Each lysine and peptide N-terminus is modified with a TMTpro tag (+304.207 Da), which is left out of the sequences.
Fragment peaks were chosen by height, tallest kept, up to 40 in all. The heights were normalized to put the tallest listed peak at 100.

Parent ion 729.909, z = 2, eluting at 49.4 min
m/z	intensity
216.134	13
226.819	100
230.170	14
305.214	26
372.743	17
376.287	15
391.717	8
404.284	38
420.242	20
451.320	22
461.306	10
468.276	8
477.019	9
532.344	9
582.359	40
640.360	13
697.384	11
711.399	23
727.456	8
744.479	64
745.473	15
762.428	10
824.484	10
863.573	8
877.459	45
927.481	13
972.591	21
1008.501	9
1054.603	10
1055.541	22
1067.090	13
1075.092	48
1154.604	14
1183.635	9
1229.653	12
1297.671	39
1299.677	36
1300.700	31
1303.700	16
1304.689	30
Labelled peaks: y1 451.320, y2 582.359, y3 697.384, y5 927.481, y7 1055.541, b1 404.284, b2 461.306, b3 532.344, b5 762.428, b6 877.459, b7 1008.501, a1 376.287, whole tag 305.214
Call: VGATEDMK
Est. probability: 99%
Close rivals: none
Modified residues: only the fixed ones
Formula: C50[13C]14H109N11[15N]4O20S
Monoisotopic mass: 1457.8045 Da
Cleavages seen: 6 of 7
Source protein: Regulator protein pilR (pilR, Q6MMW0)
Organism: Bdellovibrio bacteriovorus

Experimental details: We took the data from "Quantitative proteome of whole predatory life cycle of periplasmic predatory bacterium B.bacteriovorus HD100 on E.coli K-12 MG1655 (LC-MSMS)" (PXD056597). Species: Bdellovibrio bacteriovorus HD100. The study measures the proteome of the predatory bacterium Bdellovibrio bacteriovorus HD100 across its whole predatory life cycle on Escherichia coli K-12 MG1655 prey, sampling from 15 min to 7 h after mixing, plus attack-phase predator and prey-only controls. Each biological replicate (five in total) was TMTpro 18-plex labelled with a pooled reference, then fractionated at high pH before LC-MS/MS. Recorded for this sample: strain: HD100 and K-12 MG1655; material: cell pellet; genotype: wild type; medium: Ca/HEPES buffer. The proteins had been digested by trypsin. Run on Orbitrap Fusion Lumos.